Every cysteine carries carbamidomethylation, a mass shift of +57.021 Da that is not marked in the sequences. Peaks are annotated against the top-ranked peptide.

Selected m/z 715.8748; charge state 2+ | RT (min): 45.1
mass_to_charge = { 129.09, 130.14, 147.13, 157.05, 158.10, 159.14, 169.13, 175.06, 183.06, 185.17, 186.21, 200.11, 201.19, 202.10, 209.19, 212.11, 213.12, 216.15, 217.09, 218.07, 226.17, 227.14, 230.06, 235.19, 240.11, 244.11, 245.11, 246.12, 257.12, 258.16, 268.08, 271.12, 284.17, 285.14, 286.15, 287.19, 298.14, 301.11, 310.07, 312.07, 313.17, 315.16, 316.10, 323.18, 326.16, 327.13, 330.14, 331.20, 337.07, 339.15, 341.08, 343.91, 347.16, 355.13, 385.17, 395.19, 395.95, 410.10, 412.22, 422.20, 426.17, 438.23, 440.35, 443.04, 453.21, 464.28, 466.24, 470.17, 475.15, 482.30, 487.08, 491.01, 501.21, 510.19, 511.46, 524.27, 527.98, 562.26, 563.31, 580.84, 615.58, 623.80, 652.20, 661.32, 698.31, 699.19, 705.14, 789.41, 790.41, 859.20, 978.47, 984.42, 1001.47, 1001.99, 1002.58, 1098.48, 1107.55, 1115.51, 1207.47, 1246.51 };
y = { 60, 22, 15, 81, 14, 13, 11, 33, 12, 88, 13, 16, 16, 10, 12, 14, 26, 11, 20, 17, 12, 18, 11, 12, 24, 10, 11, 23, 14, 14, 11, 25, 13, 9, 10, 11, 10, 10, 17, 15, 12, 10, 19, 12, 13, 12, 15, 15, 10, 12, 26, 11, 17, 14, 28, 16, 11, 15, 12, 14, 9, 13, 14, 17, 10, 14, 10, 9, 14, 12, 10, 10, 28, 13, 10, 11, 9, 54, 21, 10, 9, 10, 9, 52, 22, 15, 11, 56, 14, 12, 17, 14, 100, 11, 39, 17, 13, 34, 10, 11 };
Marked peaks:
- y9, 1001.47
- b2, 185.17
- a2, 157.05
- y7, 789.41
- y5, 562.26
- y6, 661.32
- y10, 1115.51
- y1, 175.06
- y9(2+), 501.21
- y5 M+1, 563.31
- b3, 316.10
- y10-NH3, 1098.48
- y3, 347.16
- y7(2+), 395.19
- y3-NH3, 330.14
- y4, 475.15
- y9-NH3, 984.42
- y7 M+1, 790.41
- b5-NH3, 510.19
- b4-H2O, 412.22
- y11, 1246.51
- b3-H2O, 298.14
- y11(2+), 623.80
Call: ALMNPDKVSQATR (confidence 0.99)
Mods: none; Theoretical neutral mass: 1429.7347 Da; Precursor mass error: +0.2 ppm; Matched intensity: 39%; Cleavages seen: 9 of 12; Organism: Escherichia coli; Precursor neutral mass: 1429.735 Da; Residues the ladder does not order: A1-L2, P5-D6, A11-T12

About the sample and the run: The sample material stems from Escherichia coli. Protease for the digest: trypsin. Acquired on Orbitrap Fusion Lumos. Expect fragment mass errors of up to 0.5 m/z.